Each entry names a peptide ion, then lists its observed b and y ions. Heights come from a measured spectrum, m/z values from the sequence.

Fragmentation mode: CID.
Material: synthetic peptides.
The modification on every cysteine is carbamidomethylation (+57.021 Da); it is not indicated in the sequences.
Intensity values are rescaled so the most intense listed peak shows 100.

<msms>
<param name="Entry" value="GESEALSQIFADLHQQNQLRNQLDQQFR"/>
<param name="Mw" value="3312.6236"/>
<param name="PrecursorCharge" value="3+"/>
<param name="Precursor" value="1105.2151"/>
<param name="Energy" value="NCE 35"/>
<productMz>524.762 578.305 587.267 602.813 659.355 674.299 693.331 723.384 780.406 802.358 806.416 844.435 908.464 915.442 934.474 976.994 1033.536 1048.517 1062.510 1091.049 1126.568 1133.547 1200.102 1204.618 1248.574 1254.615 1256.644 1311.157 1320.673 1361.658 1364.189 1368.670 1420.731 1456.250 1496.729 1498.717 1564.287 1570.263 1626.776</productMz>
<h>2 29 3 3 2 1 3 2 6 4 2 10 15 6 1 31 65 3 4 15 32 4 93 2 11 2 61 5 35 2 100 40 28 12 2 5 1 2 3</h>
<ann>"y8(2+)" "y4" "b6" "y9(2+)" "y10(2+)" "b7" "y5" "y11(2+)" "y12(2+)" "b8" "y6" "y13(2+)" "y14(2+)" "b9" "y7" "y15(2+)" "y16(2+)" "y8" "b10" "y17(2+)" "y18(2+)" "b11" "y19(2+)" "y9" "b12" "b22(2+)" "y20(2+)" "b23(2+)" "y21(2+)" "b13" "y22(2+)" "b24(2+)" "y23(2+)" "y24(2+)" "b26(2+)" "b14" "y26(2+)" "b27(2+)" "b15"</ann>
</msms>

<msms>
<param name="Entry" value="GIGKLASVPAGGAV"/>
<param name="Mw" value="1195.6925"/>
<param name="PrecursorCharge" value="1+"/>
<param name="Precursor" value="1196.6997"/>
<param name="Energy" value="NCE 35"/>
<productMz>469.313 471.256 540.350 570.325 627.382 726.451 728.394 823.504 841.478 969.573 1008.584 1026.594 1079.621</productMz>
<h>3 13 10 3 3 100 2 2 3 2 25 8 2</h>
<ann>"b5" "y6" "b6" "y7" "b7" "b8" "y9" "b9" "y10" "y11" "b12" "y12" "b13"</ann>
</msms>

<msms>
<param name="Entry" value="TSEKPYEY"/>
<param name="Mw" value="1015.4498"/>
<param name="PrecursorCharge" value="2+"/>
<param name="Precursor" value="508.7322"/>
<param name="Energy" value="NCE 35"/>
<productMz>182.081 189.087 311.124 318.130 418.195 446.225 458.208 571.240 699.335 706.341 828.377 835.383 915.409</productMz>
<h>40 14 4 4 24 4 3 12 14 17 43 100 4</h>
<ann>"y1" "b2" "y2" "b3" "b7(2+)" "b4" "y7(2+)" "y4" "y5" "b6" "y6" "b7" "y7"</ann>
</msms>

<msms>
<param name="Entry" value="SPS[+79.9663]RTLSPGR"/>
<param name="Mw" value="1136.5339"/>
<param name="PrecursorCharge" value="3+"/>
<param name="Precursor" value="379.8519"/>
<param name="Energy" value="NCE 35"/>
<productMz>165.100 175.119 185.092 208.616 232.140 254.599 265.158 305.123 315.682 329.193 352.090 361.665 393.733 405.181 416.225 453.708 477.232 482.218 508.192 525.758 529.309 609.239 722.323 809.355</productMz>
<h>17 5 9 15 9 3 4 9 3 84 4 52 5 26 100 3 25 5 2 3 11 5 3 3</h>
<ann>"y3(2+)" "y1" "b2" "y4(2+)" "y2" "b4(2+)" "y5(2+)" "b5(2+)" "y6(2+)" "y3" "b3" "b6(2+)" "y7(2+)" "b7(2+)" "y4" "b8(2+)" "y8(2+)" "b9(2+)" "b4" "y9(2+)" "y5" "b5" "b6" "b7"</ann>
</msms>

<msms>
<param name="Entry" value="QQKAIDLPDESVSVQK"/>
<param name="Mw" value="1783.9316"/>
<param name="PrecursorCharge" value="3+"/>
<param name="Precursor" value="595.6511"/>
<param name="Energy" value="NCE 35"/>
<productMz>257.124 275.171 374.240 385.219 399.229 447.756 461.272 494.751 505.269 551.293 560.340 569.341 608.806 613.307 647.372 662.841 684.367 706.357 755.891 764.914 776.415 797.452 819.920 891.442 988.495</productMz>
<h>1 1 2 3 7 2 14 100 3 12 9 4 1 1 11 3 3 2 2 3 7 14 5 9 19</h>
<ann>"b2" "y2" "y3" "b3" "b7(2+)" "b8(2+)" "y4" "y9(2+)" "b9(2+)" "y10(2+)" "y5" "b5" "y11(2+)" "b11(2+)" "y6" "b12(2+)" "b6" "b13(2+)" "b14(2+)" "y14(2+)" "y7" "b7" "b15(2+)" "y8" "y9"</ann>
</msms>